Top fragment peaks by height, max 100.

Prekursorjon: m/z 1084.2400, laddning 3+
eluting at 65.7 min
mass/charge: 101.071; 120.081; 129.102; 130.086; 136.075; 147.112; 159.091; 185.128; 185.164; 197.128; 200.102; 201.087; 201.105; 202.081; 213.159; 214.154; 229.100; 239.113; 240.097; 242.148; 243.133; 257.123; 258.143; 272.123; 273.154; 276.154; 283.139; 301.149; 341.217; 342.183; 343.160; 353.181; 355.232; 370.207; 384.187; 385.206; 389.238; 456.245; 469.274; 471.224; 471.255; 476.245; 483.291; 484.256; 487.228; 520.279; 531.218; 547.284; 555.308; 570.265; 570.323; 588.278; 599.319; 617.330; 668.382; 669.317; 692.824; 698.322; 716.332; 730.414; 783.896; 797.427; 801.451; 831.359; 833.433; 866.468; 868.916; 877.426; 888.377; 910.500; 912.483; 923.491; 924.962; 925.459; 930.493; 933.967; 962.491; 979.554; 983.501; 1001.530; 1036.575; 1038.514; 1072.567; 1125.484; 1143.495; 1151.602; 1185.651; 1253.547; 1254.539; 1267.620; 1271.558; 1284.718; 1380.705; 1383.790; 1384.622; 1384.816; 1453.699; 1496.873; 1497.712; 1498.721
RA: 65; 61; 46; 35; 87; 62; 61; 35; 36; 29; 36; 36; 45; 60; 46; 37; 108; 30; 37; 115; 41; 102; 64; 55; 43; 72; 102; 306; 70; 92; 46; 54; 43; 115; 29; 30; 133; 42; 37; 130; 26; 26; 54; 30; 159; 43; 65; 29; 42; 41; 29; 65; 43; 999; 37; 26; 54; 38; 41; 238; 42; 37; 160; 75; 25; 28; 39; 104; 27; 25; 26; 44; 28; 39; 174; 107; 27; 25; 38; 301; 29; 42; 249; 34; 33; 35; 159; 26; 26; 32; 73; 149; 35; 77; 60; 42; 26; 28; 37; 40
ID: NSVWTQDGPSAQILQQLVVLAAEALPMLEK picked at isotope +1 90%
Calculated mass: 3248.7115 Da
Bonds covered: 23 of 29
Protein: Nucleolar protein 6 (NOL6, Q9H6R4)
Neutral mass: 3249.698 Da (M+1 peak)
Order not fixed by the main ion series: N1-S2, P9-A11, I13-Q16
Fragment annotation: 101.071 imm Q | 129.102 y1-H2O | 130.086 y1-NH3 | 147.112 y1 | 159.091 imm W | 185.128 int(LA) | 185.164 int(LV-CO) | 200.102 int(AQ) | 201.087 int(AE) | 201.105 int(PM-CO) | 202.081 b2 | 213.159 int(LV) | 214.154 int(QI-CO) | 229.100 int(PM) | 242.148 int(QI) | 243.133 int(LE) | 257.123 int(QQ) | 258.143 y2-H2O | 272.123 int(AAE) | 273.154 a3 | 276.154 y2 | 283.139 b3-H2O | 301.149 b3 | 341.217 int(QLV) | 342.183 int(LPM) | 343.160 int(AAEA) | 355.232 int(QIL) | 370.207 int(LQQ) | 384.187 int(PSAQ) | 385.206 int(LAAE) | 389.238 y3 | 469.274 int(QQLV) | 471.224 int(PMLE) | 483.291 int(QILQ) | 487.228 b4 | 520.279 y4 | 531.218 int(WTQD) | 570.265 b5-H2O | 588.278 b5 | 599.319 y5-H2O | 617.330 y5 | 698.322 b6-H2O | 716.332 b6 | 730.414 y6 | 801.451 y7 | 831.359 b7 | 888.377 b8 | 912.483 y8-H2O | 930.493 y8 | 1001.530 y9 | 1072.567 y10 | 1125.484 b11-H2O | 1143.495 b11 | 1185.651 y11 | 1253.547 b12-H2O | 1254.539 b12-NH3 | 1271.558 b12 | 1284.718 y12 | 1383.790 y13 | 1496.873 y14

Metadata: Sample species: Homo sapiens. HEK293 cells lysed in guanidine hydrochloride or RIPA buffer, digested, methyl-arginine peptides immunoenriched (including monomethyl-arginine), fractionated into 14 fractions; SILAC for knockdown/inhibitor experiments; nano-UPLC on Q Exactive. Conditions of this sample: strain: HEK293; material: cells; extract: total proteome; method: SILAC labelling; fraction: 12. The protein sample was treated with trypsin for digestion. Dissociation method: HCD.